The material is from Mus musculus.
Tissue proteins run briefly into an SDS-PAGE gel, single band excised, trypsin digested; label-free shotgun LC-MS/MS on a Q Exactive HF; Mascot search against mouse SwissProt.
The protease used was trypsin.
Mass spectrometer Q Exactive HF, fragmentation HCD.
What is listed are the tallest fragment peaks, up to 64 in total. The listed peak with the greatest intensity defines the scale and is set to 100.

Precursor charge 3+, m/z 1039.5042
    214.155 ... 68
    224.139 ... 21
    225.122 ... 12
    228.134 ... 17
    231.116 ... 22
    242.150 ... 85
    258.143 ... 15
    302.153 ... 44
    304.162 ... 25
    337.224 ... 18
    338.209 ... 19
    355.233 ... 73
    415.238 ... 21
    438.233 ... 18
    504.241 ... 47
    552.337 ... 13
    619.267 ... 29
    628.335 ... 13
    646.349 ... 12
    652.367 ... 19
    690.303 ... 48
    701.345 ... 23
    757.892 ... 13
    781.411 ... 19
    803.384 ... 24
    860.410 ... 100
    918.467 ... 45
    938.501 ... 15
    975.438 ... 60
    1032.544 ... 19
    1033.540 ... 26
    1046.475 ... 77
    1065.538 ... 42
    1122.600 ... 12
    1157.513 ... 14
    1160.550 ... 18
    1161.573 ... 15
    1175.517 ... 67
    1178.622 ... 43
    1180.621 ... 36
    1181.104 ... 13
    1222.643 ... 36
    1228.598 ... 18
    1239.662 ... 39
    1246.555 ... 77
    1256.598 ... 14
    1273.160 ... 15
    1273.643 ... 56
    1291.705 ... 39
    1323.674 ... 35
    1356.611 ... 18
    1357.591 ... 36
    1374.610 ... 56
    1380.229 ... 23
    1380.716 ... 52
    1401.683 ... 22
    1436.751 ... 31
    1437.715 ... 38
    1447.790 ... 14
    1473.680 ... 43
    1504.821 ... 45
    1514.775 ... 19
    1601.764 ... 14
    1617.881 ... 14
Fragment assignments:
m/z 304.16: y2 +ER
m/z 504.24: y4 +AE
m/z 619.27: y5 +D
m/z 690.30: y6 +A
m/z 860.41: y8 +GL
m/z 975.44: y9 +D
m/z 1046.48: y10 +A
m/z 1175.52: y11 +E
m/z 1246.56: y12 +A
m/z 1374.61: y13 +Q
m/z 1473.68: y14 +V
m/z 231.12: b2 +MV
m/z 302.15: b3 +A
m/z 415.24: b4 +L
m/z 803.38: b7 +MQE
m/z 1160.55: b10 +KND
m/z 1401.68: b12 +LQ
m/z 701.35: b12²⁺
m/z 1514.78: b13 +L
m/z 757.89: b13²⁺
m/z 1157.51: y11-H2O
m/z 1356.61: y13-H2O
m/z 1357.59: y13-NH3
m/z 1256.60: b11-NH3
m/z 214.16: int LQ-CO
m/z 228.13: int QV
m/z 242.15: int LQ
m/z 258.14: int EK
m/z 355.23: int LQL
Potential peptides:
  MVALMQEKNDLQLQVQAEADGLADAEER with an M+1 precursor | 0.90
Mods: none | Monoisotopic mass: 3114.4962 Da | Cleavages seen: 18 of 27 | Protein: Myosin-4 (Myh4, Q5SX39) | Organism: Mus musculus | Neutral mass: 3115.491 Da (M+1 peak)